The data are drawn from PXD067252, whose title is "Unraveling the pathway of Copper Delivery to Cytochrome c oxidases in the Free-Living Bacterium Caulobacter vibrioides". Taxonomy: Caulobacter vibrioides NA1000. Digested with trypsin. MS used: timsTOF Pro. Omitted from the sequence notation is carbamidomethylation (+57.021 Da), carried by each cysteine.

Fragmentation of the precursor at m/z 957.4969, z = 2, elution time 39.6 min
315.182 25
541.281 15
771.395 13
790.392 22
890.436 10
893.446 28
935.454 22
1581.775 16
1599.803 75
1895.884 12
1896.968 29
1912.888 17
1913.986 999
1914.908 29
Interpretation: KWPETQAAIVNMVEAAR, probability 0.90
Elemental formula: C84H136N24O25S; Matched intensity: 90%; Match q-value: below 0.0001; Taxon: Caulobacter vibrioides; Neutral mass: 1912.979 Da
Identified fragments: 790.392 -> y7; 1599.803 -> y15; 893.446 -> y16²⁺; 315.182 -> b2; 541.281 -> b4; 1581.775 -> y15-H2O; 1913.986 -> p